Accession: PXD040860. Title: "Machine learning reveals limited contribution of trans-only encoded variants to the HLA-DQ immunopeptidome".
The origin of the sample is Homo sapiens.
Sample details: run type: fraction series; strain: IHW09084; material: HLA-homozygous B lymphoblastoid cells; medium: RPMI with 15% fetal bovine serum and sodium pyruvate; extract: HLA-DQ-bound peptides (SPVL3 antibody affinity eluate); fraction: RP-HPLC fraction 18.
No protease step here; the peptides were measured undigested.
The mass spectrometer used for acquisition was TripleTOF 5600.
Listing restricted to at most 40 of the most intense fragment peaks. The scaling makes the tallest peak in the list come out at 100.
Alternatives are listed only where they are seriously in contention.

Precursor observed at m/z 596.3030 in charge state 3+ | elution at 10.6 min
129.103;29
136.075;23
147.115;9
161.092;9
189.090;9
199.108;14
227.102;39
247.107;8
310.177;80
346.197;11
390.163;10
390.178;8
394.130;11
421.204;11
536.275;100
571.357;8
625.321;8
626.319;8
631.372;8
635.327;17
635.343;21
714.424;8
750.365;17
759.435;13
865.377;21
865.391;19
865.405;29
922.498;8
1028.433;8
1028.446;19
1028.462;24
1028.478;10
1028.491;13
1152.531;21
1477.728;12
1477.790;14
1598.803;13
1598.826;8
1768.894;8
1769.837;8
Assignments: y1 = 147.115, y2 = 310.177, y4 = 536.275, y5 = 635.343, y6 = 750.365, y7 = 865.391, y8 = 1028.462, y13 = 1598.803, b2 = 189.090, b6 = 631.372, b7 = 759.435, b8 = 922.498, b10 = 1152.531, b11^2 = 626.319, b13 = 1477.728, y1-H2O = 129.103, y3-H2O = 421.204, a2 = 161.092, PE-CO internal = 199.108, PE internal = 227.102, Imm-Y = 136.075
Best match: STKKSVQYDDVPEYK
Confidence in the match: 99%
Modified residues: none; Formula: C79H123N19O28; Mass error: +4.9 ppm; Matched intensity: 68%; Bonds covered: 9 of 14; From protein: CD166 antigen (ALCAM, Q13740); Organism: Homo sapiens; Observed mass: 1785.887 Da; Residues whose order the peaks leave open: S1-T2, K3-V6, P12-E13